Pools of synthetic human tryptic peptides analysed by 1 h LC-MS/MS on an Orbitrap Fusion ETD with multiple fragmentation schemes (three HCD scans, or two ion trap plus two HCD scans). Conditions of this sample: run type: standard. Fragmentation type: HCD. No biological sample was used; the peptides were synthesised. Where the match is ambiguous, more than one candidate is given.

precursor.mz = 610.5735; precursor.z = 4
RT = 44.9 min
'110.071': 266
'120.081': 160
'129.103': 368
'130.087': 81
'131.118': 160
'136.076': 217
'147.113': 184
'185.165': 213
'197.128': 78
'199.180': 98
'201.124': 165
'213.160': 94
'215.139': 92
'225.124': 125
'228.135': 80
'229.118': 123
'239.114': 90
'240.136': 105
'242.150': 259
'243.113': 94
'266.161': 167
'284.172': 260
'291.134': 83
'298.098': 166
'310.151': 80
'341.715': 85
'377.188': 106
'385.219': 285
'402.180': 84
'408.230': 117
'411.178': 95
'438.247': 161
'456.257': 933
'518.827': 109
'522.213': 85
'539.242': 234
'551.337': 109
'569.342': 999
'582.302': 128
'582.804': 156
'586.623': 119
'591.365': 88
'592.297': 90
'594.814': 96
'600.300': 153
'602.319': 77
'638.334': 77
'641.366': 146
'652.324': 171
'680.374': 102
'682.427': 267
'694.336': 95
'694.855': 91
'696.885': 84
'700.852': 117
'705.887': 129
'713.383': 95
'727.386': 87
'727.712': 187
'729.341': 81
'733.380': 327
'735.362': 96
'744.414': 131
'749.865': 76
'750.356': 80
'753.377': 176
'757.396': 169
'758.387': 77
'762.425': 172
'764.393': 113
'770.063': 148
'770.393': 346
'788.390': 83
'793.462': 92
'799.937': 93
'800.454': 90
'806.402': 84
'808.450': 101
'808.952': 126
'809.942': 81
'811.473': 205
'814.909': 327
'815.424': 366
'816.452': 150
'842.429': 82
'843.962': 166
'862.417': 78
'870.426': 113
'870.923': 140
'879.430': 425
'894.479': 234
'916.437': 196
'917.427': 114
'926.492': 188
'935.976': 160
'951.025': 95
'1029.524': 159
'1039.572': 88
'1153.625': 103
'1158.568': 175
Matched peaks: {"147.113": "y1", "284.172": "y2", "385.219": "y3", "456.257": "y4", "569.342": "y5", "682.427": "y6", "341.715": "y6++", "811.473": "y7", "926.492": "y8", "1039.572": "y9", "1153.625": "y10", "641.366": "y11++", "705.887": "y12++", "762.425": "y13++", "843.962": "y14++", "894.479": "y15++", "951.025": "y16++", "733.380": "y18+++", "582.302": "y19++++", "242.150": "b2", "402.180": "b3", "539.242": "b4", "652.324": "b5", "753.377": "b6", "377.188": "b6++", "916.437": "b7", "1029.524": "b8", "1158.568": "b9", "700.852": "b11++", "757.396": "b12++", "814.909": "b13++", "879.430": "b14++", "586.623": "b14+++", "935.976": "b15++", "129.103": "y1-H2O", "130.087": "y1-NH3", "266.161": "y2-H2O", "438.247": "y4-H2O", "551.337": "y5-H2O", "793.462": "y7-H2O", "696.885": "y12-H2O++", "225.124": "b2-NH3", "522.213": "b4-NH3", "735.362": "b6-H2O", "806.402": "b13-NH3++", "870.426": "b14-H2O++", "870.923": "b14-NH3++", "197.128": "int(IT-H2O)", "201.124": "int(LD-CO)", "215.139": "int(IT)", "228.135": "int(NL)", "229.118": "int(LD)", "239.114": "int(TH)", "298.098": "int(C(cam)H)", "310.151": "int(ATH)", "411.178": "int(C(cam)HI)", "110.071": "Imm-H", "136.076": "Imm-Y"}
Proposed sequence: LQC(cam)HITYLEKNLDELLATHK
Reliability: confident, 99%
Calculated mass: 2438.2628 Da; Precursor mass error: +0.9 ppm; Explained intensity: 69%; Backbone bonds with an ion: 19 of 19; Measured neutral mass: 2438.265 Da; Residues the ladder does not order: none